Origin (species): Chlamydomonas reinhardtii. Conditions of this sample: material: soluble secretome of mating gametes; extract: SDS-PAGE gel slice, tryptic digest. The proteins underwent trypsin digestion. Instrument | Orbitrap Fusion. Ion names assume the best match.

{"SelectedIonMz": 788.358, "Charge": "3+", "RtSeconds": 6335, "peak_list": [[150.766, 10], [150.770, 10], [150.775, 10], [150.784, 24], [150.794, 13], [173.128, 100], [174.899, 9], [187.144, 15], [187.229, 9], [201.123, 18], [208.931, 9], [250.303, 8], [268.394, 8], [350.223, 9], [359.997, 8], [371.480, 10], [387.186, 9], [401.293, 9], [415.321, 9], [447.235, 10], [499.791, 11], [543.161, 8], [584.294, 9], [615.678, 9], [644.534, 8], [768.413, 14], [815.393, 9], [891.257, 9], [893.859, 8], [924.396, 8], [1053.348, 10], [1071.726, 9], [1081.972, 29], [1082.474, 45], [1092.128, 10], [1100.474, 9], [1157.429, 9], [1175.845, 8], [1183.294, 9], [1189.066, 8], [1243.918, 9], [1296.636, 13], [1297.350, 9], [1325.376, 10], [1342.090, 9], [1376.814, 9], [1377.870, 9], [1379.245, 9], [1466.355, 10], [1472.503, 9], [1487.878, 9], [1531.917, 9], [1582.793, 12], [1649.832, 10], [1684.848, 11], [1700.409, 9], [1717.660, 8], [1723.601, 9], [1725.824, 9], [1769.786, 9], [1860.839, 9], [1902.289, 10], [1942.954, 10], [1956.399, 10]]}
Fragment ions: 447.235 [y3 +WNK]; 584.294 [y4 +H]; 768.413 [y6 +AL]; 1296.636 [y11]; 815.393 [y13^2 +FW]; 1081.972 [y18^2]; 201.123 [b2 +SI]; 1100.474 [b19-17^2]; 173.128 [a2]; 1082.474 [y18^2+i]
Assignment: SITDSDDFWAEQAEALHWNK
Certainty: high
Elemental formula: C105H147N27O36
Monoisotopic mass: 2362.0502 Da
Explained intensity: 33%
Precursor neutral mass: 2362.052 Da
Order not shown by the fragments: S1-I2, T3-D7, F8-W9, A10-E14, A15-L16, W18-K20